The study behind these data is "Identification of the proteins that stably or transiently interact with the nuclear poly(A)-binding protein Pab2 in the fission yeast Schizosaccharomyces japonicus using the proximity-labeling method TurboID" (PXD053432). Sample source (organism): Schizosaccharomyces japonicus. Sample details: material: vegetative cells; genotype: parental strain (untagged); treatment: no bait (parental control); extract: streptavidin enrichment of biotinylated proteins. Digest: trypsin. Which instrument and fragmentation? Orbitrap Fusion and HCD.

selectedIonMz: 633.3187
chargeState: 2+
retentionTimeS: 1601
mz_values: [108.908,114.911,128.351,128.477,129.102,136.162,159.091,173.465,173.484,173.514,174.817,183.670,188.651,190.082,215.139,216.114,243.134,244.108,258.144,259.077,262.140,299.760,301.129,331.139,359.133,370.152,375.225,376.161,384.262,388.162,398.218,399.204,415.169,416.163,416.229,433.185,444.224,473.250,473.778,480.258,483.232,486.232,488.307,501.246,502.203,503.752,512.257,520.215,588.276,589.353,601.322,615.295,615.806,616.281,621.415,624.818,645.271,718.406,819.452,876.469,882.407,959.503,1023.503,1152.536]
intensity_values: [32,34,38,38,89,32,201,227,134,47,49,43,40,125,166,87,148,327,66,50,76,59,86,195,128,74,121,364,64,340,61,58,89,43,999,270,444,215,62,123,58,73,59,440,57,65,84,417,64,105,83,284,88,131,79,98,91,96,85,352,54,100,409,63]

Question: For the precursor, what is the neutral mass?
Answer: The m/z less the proton mass (1.00728), all multiplied by 2, is 1264.623 Da.

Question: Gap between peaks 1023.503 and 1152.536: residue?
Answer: A difference of 129.033 is observed; it matches glutamate (E), residue mass 129.043.

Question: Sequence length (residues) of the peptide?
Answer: Number of residues: 11.

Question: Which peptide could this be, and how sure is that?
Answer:
1. LEM(+15.99)GTETIIDK, very strong, 99%

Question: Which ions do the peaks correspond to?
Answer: y9 (1023.503), y8 (876.469), a2 (215.139), b2 (243.134), y9-64(2+) (480.258), y3 (375.225), y5 (589.353), y9-64 (959.503), y6 (718.406), y1-18 (129.102), y7 (819.452), y9(2+) (512.257), p-64(2+) (601.322), y2 (262.140), y10 (1152.536), y4 (488.307)

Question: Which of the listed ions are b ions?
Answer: b2.

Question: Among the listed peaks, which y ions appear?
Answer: y2, y3, y4, y5, y6, y7, y8, y9 and y10.

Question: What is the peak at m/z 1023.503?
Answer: m/z 1023.503, ion y9, the last 9 residues (MGTETIIDK), charge 1+.

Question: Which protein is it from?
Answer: Hydroxymethylglutaryl-CoA synthase (hcs1, B6K6Z8), residues 85 to 95.